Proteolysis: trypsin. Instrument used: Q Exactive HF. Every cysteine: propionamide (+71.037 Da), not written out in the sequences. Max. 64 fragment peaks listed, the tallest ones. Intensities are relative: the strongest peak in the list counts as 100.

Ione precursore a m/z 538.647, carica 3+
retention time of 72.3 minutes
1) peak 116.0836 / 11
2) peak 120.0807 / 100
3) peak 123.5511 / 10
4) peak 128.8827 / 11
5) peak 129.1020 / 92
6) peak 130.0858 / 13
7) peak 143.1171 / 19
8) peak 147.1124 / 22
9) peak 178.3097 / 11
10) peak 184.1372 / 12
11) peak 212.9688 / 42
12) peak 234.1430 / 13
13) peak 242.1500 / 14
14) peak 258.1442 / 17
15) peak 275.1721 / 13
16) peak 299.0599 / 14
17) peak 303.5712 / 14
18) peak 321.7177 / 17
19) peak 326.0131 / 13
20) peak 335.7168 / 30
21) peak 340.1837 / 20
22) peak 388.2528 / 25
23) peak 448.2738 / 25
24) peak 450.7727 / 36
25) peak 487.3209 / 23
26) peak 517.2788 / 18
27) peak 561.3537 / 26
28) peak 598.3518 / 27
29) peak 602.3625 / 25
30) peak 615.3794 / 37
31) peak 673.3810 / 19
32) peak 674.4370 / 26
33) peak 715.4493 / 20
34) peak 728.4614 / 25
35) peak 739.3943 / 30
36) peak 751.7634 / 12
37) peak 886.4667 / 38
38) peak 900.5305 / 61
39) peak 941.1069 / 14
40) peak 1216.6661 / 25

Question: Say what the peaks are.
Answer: {"y1": 147.11, "y2": 275.17, "y3": 388.25, "y4": 487.32, "y5": 615.38, "y6": 728.46, "y10": 1216.67, "b7": 739.39, "b8": 886.47, "y1-H2O": 129.10, "y1-NH3": 130.09, "y2-NH3": 258.14, "y5-NH3": 598.35, "a2": 143.12, "int. LQ": 242.15, "immonium F": 120.08}

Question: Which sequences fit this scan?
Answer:
* LGVKPEDFLQVLQK | near certain
Probably mixed in: LKVNFLPEIITLSK/3 at m/z 539.00, with y2 234.14, y4 448.27, y5 561.35, b5 602.36, y6 674.44, b6 715.45, y8 900.53